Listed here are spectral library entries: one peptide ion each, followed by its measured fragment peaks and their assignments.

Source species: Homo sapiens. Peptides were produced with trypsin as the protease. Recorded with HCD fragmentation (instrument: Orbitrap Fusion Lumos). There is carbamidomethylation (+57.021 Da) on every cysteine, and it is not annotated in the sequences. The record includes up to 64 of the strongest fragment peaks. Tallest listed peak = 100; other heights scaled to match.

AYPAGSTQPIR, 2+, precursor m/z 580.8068
110.071 ... 6,
120.081 ... 5,
127.086 ... 13,
129.102 ... 12,
136.076 ... 19 "imm Y",
141.102 ... 18 "internal PA-CO",
143.081 ... 6,
155.081 ... 11,
169.097 ... 17 "internal PA",
169.133 ... 6,
171.076 ... 14,
175.119 ... 16 "y1",
185.128 ... 8,
207.113 ... 26 "a2",
226.118 ... 12 "internal QP",
228.098 ... 7,
235.108 ... 6 "b2",
242.113 ... 5,
299.171 ... 6 "y5-NH3^2",
385.256 ... 11 "y3",
416.225 ... 6,
420.221 ... 6,
430.707 ... 6,
431.209 ... 12,
454.751 ... 7 "y9-H2O^2",
463.756 ... 100 "y9^2",
466.733 ... 7,
481.205 ... 6,
516.257 ... 14,
535.247 ... 11,
552.278 ... 7,
562.298 ... 6,
614.362 ... 8 "y5",
620.314 ... 13,
639.831 ... 5,
664.291 ... 8,
665.292 ... 11,
678.005 ... 8,
678.338 ... 11,
691.351 ... 16,
699.337 ... 10,
699.670 ... 10,
700.006 ... 6,
701.394 ... 7 "y6",
701.684 ... 22,
702.017 ... 14,
702.349 ... 7,
723.017 ... 17,
723.350 ... 16,
723.683 ... 6,
758.415 ... 58 "y7",
764.358 ... 7,
774.410 ... 6,
829.452 ... 47 "y8",
840.374 ... 7,
860.409 ... 12,
861.413 ... 31,
890.422 ... 6,
926.505 ... 42 "y9",
932.457 ... 6,
934.458 ... 10,
975.457 ... 7,
1046.496 ... 10,
1057.459 ... 6
Confidence in the match: high, 99%